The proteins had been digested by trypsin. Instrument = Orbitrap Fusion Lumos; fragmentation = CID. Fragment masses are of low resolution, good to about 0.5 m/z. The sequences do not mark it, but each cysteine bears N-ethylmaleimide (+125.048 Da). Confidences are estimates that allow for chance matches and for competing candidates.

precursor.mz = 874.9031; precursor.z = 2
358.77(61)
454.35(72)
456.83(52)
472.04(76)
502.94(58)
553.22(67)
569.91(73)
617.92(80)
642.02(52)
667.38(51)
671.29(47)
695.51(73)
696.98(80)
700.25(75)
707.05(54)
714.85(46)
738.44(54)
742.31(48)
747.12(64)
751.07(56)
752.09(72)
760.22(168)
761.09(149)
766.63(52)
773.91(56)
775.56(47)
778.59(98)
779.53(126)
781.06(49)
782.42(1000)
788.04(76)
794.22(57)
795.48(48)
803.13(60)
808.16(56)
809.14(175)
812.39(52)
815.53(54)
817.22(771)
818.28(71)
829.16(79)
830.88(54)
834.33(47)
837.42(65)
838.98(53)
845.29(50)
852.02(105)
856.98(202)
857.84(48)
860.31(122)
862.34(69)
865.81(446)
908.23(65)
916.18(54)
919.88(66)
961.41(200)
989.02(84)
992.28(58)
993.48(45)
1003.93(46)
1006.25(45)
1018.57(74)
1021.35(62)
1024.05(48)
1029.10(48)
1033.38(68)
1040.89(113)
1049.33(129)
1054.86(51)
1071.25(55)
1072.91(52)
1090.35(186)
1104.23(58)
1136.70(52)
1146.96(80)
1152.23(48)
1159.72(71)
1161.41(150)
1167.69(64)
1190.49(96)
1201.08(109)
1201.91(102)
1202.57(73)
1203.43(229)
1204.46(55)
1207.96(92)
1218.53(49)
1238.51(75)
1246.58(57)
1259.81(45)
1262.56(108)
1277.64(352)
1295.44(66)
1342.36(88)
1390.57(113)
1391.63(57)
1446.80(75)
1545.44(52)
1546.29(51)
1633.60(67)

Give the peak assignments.
617.92 is y5, 747.12 is y6 +E, 860.31 is y7 +L, 961.41 is y8 +T, 1090.35 is y9 +E, 1161.41 is y10 +A, 1262.56 is y11 +T, 809.14 is y14^2+ +PEE, 1246.58 is b11, 760.22 is a7, 865.81 is prec-18^2+

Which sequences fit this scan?
MPEETAETLEDGWLK
Conf.: 0.99
Not ruled out: -

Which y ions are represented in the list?
y5, y6, y7, y8, y9, y10, y11 and y14.

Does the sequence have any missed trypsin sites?
No missed cleavages.

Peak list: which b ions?
b11.